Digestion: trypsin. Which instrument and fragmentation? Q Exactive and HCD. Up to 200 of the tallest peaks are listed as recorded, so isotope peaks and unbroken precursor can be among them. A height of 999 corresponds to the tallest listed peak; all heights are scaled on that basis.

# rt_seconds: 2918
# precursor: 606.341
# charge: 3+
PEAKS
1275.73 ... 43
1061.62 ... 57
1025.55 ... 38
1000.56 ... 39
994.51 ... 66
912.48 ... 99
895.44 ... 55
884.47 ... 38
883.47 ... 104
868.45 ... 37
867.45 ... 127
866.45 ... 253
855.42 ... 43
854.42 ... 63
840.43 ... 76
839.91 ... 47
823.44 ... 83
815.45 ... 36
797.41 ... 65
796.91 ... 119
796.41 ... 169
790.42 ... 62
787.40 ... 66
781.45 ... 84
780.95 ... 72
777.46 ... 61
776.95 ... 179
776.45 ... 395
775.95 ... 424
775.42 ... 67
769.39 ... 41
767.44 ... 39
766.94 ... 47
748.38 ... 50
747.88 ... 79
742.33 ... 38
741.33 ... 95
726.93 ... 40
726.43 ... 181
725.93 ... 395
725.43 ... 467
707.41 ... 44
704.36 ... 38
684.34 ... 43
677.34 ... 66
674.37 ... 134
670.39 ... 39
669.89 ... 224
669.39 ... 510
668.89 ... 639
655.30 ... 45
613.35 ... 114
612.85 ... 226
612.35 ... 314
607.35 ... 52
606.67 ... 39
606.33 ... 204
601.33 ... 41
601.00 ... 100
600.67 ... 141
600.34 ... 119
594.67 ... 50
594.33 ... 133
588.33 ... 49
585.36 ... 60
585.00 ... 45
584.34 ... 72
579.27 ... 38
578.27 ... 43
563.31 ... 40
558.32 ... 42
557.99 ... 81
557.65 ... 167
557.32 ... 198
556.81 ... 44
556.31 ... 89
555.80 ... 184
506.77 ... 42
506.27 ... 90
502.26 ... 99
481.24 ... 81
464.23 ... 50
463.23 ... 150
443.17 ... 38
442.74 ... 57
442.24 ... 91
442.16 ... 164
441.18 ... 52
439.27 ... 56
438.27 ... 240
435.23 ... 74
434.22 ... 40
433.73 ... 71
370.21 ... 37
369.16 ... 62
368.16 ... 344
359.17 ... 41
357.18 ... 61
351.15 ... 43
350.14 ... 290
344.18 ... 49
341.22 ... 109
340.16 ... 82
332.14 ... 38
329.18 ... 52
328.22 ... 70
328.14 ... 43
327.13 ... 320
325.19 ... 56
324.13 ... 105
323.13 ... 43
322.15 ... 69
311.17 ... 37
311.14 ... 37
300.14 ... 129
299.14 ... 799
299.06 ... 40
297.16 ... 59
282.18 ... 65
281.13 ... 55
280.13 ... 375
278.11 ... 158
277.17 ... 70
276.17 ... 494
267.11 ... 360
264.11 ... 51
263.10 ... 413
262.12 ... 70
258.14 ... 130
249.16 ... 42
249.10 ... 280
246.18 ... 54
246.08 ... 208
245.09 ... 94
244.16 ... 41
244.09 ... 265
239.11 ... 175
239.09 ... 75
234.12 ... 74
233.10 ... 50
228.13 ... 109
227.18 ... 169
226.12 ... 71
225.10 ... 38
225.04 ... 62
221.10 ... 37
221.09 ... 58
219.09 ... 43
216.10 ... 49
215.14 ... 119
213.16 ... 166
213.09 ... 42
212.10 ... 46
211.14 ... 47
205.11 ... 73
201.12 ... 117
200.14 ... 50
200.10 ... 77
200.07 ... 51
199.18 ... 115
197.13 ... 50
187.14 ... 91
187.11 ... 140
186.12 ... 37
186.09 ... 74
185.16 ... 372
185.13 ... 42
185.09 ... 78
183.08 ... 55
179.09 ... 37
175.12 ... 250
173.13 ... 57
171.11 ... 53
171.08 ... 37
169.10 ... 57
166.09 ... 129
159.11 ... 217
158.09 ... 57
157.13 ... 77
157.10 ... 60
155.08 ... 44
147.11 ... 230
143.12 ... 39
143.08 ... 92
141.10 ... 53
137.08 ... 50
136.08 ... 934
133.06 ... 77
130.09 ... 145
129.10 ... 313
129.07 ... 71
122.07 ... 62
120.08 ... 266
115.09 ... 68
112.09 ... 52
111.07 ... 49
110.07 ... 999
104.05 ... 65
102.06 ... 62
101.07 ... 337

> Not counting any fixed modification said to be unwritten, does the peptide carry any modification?
Yes, it is modified: acetylation on the N-terminus.

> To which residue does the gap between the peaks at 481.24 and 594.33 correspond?
A gap of 113.09 fits leucine or isoleucine (L/I), residue mass 113.08.

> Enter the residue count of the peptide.
It contains 16 residues.

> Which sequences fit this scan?
* [Acetyl]-SHTILLVQPGARPETR - confident, 99%

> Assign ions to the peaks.
110.07 = imm(H) | 668.89 = y12++ | 669.39 = y12++ iso1 | 276.17 = y2+ | 725.43 = y13++ | 775.95 = y14++ | 725.93 = y13++ iso1 | 776.45 = y14++ iso1 | 267.11 = b2+ | 368.16 = b3+ | 101.07 = imm(Q) | 612.35 = y11++ | 350.14 = b3-H2O+ | 249.10 = b2-H2O+ | 866.45 = y8-NH3+ | 175.12 = y1+ | 438.27 = LVQP internal | 612.85 = y11++ iso1 | 669.89 = y12++ iso2 | 555.80 = y10++ | 726.43 = y13++ iso2 | 776.95 = y14++ iso2 | 239.11 = a2+ | 463.23 = b4-H2O+ | 600.67 = p-H2O+++ iso1 | 594.33 = b5+ | 867.45 = y8-NH3+ iso1 | 600.34 = p-H2O+++ | 613.35 = y11++ iso2 | 341.22 = LVQ internal | 883.47 = y8+ | 601.00 = p-H2O+++ iso2 | 502.26 = y4+ | 442.24 = y8++ | 506.27 = y9++ | 556.31 = y10++ iso1 | 340.16 = a3+ | 481.24 = b4+ | 226.12 = PGA internal | 433.73 = y8-NH3++ | 277.17 = y2+ iso1 | 328.22 = TIL internal | 994.51 = y9-NH3+ | 102.06 = a1+ | 369.16 = b3+ iso1 | 777.46 = y14++ iso3 | 158.09 = y1-NH3+ | 442.74 = y8++ iso1 | 325.19 = VQP internal | 439.27 = LVQP internal iso1 | 112.09 = imm(R-NH3) | 464.23 = b4-H2O+ iso1 | 111.07 = imm(H) iso1 | 766.94 = y14-H2O++ | 707.41 = b6+ | 556.81 = y10++ iso2 | 351.15 = b3-H2O+ iso1 | 506.77 = y9++ iso1 | 769.39 = y7-NH3+ | 726.93 = y13++ iso3 | 670.39 = y12++ iso3 | 767.44 = y14-H2O++ iso1 | 884.47 = y8+ iso1 | 868.45 = y8-NH3+ iso2

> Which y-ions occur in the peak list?
y1, y2, y4, y8, y9, y10, y11, y12, y13 and y14.